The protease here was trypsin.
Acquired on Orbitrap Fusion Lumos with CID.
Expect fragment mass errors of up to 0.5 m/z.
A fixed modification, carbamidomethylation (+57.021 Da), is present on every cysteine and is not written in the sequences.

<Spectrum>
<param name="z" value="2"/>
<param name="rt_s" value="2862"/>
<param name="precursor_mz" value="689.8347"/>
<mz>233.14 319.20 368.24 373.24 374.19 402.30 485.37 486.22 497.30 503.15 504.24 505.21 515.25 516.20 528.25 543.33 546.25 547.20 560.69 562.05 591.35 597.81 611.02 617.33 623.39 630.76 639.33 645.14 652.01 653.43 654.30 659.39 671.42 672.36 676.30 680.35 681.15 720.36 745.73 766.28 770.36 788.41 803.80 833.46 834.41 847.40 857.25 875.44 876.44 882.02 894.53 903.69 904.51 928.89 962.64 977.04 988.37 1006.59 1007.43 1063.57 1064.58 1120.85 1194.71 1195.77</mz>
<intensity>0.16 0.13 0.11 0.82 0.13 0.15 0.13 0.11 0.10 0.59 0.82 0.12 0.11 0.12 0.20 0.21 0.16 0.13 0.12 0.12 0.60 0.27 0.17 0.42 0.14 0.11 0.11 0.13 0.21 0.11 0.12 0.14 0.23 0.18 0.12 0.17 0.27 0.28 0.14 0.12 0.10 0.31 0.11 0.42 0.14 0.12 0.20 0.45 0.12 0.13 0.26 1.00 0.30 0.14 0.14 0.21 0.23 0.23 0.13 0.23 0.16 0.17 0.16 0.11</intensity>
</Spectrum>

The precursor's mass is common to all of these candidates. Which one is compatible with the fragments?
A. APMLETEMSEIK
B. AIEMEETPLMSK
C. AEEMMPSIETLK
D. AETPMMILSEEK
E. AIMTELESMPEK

Selected: E, AIMTELESMPEK.

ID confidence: 99%
Fragment matches:
y3: 373.24
y3 M+1: 374.19
y4: 504.24
y4 M+1: 505.21
b5-H2O: 528.25
b5: 546.25
y5: 591.35
y10²⁺: 597.81
y11²⁺: 654.30
b6: 659.39
p-H2O²⁺: 681.15
y6: 720.36
b7-H2O: 770.36
b7: 788.41
y7: 833.46
y7 M+1: 834.41
b8: 875.44
b8 M+1: 876.44
b9: 1006.59
b9 M+1: 1007.43
y9: 1063.57
y9 M+1: 1064.58
y10: 1194.71
y10 M+1: 1195.77